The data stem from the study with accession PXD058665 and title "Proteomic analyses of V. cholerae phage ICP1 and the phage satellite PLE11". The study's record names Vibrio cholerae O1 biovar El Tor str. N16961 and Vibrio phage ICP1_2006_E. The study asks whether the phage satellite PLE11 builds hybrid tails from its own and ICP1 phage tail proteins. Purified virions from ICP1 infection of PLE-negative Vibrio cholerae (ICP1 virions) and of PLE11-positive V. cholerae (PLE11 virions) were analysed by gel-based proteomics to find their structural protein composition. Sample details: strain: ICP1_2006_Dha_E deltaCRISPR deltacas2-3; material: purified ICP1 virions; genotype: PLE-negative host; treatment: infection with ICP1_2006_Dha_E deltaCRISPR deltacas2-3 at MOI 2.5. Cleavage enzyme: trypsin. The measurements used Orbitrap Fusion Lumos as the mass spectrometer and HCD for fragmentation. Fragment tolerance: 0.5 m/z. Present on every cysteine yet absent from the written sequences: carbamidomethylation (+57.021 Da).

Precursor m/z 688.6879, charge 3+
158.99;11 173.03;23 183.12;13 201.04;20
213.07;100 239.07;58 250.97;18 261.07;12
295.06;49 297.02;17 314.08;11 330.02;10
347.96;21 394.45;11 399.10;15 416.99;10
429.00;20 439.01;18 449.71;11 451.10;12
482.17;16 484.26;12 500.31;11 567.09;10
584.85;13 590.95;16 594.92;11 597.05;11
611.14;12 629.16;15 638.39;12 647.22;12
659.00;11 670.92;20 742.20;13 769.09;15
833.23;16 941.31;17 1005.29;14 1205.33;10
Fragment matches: 484.26 y5, 833.23 y8 +TM[+15.9949]T, 416.99 y8(2+), 1005.29 y10 +TA, 1205.33 y12 +TV, 201.04 b2 +LS, 647.22 b6, 567.09 y6-H2O, 183.12 b2-H2O, 314.08 b3-H2O, 629.16 b6-H2O, 742.20 b7-H2O, 173.03 a2
Candidates:
- LSMESVLVTVTATM[+15.9949]THGSAL (confidence 90%)
Mods: oxidation on M14; Formula: C87H150N22O31S2; Monoisotopic mass: 2063.0279 Da; Error: +6.8 ppm; Backbone bonds with an ion: 6 of 19; Protein: Uncharacterized protein ORF123 (ORF123, F1D1E6); Order not shown by the fragments: L1-S2, M3-V6, L7-V8, T9-V10, T11-A12, T13-T15, H16-L20